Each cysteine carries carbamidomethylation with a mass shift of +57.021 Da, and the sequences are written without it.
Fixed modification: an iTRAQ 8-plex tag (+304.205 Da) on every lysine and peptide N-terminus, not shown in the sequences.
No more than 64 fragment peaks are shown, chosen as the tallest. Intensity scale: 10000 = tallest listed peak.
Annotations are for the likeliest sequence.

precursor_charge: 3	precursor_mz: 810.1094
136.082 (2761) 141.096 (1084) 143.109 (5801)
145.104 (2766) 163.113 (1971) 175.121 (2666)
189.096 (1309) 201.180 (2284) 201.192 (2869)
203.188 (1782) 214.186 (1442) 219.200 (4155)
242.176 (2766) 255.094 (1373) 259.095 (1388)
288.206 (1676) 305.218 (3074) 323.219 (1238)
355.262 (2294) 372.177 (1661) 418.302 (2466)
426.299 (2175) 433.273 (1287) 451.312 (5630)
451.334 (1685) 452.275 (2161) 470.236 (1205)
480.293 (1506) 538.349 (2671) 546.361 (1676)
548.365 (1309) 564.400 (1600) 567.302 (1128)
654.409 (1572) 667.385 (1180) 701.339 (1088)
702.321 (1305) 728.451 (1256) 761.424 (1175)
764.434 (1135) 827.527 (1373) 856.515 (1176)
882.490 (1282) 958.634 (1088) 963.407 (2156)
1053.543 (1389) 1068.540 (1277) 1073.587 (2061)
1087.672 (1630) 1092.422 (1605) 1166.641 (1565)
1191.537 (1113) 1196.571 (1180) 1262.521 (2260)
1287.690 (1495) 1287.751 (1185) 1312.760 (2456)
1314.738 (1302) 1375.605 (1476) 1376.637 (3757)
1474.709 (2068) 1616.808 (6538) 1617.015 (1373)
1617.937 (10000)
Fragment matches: 418.302 = b1+; 451.312 = y1+; 538.349 = y2+; 546.361 = b2+; 667.385 = y3+; 728.451 = b4-H2O+; 827.527 = b5-H2O+; 882.490 = y5+; 958.634 = b6+; 1087.672 = b7+; 1287.751 = b9+
Call: LQLSVLEEAMQSQESK
Estimated confidence: 0.99
Next best: none
Molecular formula: C90[13C]14H178N26[15N]2O35S | Calculated monoisotopic mass: 2427.3140 Da | Precursor error: -3.2 ppm | Protein match: WIT1/2 N-terminal helical bundle domain-containing protein (Ahy_B03g067677, A0A445A7H2) | Position in protein: 150-165 | Protein's organism: Arachis hypogaea | Neutral mass: 2427.306 Da

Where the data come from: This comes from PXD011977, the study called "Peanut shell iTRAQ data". This one is from Arachis hypogaea. Recorded for this sample: run type: fraction series; material: shell; extract: high-pH reversed-phase peptide fraction; itraq channels: mixed treatment conditions. The proteins underwent trypsin digestion. Spectra were acquired on TripleTOF 5600.